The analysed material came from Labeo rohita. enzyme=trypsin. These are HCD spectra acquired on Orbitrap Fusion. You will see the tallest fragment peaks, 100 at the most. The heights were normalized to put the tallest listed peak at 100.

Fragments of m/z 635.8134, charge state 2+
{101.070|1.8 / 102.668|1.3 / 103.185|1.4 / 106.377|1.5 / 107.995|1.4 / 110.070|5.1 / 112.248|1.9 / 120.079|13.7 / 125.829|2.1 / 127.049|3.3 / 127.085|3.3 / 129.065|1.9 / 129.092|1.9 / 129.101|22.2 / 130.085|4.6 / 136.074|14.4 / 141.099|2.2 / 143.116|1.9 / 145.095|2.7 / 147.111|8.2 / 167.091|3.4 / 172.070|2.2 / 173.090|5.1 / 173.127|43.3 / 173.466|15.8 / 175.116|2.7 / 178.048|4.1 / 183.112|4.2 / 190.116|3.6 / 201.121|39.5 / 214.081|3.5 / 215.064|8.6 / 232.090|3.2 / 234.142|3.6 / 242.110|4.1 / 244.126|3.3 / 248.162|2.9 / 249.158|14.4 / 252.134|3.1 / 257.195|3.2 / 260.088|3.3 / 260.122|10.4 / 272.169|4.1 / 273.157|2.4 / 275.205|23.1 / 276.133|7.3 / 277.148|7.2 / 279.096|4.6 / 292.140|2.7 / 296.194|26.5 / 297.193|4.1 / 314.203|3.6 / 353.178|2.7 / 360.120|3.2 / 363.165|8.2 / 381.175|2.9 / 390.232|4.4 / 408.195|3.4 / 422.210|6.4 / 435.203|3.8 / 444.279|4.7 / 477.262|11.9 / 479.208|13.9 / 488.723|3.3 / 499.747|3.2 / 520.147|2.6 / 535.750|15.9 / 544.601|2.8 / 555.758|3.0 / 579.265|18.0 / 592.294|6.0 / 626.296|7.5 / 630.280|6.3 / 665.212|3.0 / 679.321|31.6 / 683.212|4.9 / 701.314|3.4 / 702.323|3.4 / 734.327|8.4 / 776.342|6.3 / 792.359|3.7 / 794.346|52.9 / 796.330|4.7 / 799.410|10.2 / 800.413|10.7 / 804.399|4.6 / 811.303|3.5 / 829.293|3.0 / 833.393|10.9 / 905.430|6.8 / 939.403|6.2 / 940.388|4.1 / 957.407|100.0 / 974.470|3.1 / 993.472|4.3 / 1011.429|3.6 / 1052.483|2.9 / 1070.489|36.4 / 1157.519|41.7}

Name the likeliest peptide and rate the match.
ISIYDSDSDKK
Probability: 0.99

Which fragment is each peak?
129.101 = y1-H2O+, 130.085 = y1-NH3+, 136.074 = imm Y, 147.111 = y1+, 173.127 = a2+, 183.112 = b2-H2O+, 201.121 = b2+, 244.126 = int. DK, 257.195 = y2-H2O+, 275.205 = y2+, 279.096 = int. YD, 296.194 = b3-H2O+, 314.203 = b3+, 390.232 = y3+, 477.262 = b4+, 479.208 = y8++, 535.750 = y9++, 579.265 = y10++, 592.294 = b5+, 679.321 = b6+, 776.342 = b7-H2O+, 794.346 = b7+, 939.403 = y8-H2O+, 940.388 = y8-NH3+, 957.407 = y8+, 1052.483 = y9-H2O+, 1070.489 = y9+, 1157.519 = y10+

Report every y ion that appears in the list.
y1, y2, y3, y8, y9 and y10.